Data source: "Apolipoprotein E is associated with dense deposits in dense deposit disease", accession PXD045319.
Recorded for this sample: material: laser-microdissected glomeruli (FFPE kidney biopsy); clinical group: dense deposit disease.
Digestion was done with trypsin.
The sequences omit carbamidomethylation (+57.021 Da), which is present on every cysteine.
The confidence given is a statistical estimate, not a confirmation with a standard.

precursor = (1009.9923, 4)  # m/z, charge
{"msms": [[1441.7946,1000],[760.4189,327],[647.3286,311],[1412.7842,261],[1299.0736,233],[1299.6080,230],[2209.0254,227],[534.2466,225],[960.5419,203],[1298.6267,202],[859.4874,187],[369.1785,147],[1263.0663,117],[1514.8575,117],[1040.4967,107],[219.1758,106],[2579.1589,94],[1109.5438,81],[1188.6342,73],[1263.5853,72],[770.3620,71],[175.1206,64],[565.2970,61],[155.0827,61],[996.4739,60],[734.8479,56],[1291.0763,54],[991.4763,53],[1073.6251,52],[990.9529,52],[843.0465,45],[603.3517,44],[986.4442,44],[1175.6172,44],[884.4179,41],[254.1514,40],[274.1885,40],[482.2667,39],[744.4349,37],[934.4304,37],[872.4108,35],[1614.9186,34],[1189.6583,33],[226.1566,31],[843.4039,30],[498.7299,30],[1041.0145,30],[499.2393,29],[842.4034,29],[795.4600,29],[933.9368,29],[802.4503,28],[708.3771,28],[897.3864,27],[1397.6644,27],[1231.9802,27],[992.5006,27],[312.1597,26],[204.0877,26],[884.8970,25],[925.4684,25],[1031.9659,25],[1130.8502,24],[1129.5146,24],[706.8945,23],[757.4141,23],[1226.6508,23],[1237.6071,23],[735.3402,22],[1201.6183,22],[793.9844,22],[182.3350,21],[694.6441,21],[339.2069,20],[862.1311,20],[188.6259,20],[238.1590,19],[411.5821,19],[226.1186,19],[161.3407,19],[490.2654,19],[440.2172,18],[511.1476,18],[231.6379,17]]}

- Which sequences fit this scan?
  NHKEEMQVLQCAAGGNVNVEMNAAPGVDLTVLLNNMR (firm, 99%)

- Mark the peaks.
  175.1206 [y1], 534.2466 [y4], 647.3286 [y5], 760.4189 [y6], 859.4874 [y7], 960.5419 [y8], 1073.6251 [y9], 1188.6342 [y10], 1441.7946 [y13], 897.3864 [b7], 996.4739 [b8], 498.7299 [b8 2+], 1109.5438 [b9], 1237.6071 [b10], 1397.6644 [b11], 734.8479 [b12 2+], 770.3620 [b13 2+], 884.4179 [b16 2+], 933.9368 [b17 2+], 990.9529 [b18 2+], 1040.4967 [b19 2+], 2209.0254 [b20], 1263.0663 [b23 2+], 842.4034 [b23 3+], 1031.9659 [b19-NH3 2+], 2579.1589 [b24-NH3], 155.0827 [internal PG], 226.1186 [internal APG], 254.1514 [internal PGV], 369.1785 [internal PGVD], 482.2667 [internal PGVDL], 934.4304 [b17 2+ M+1]

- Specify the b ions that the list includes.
  b7, b8, b9, b10, b11, b12, b13, b16, b17, b18, b19, b20 and b23.

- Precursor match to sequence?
  Theoretical m/z 1009.9920; mass error +0.3 ppm.

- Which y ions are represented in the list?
  y1, y4, y5, y6, y7, y8, y9, y10 and y13.

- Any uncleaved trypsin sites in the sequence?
  1 found, after K3.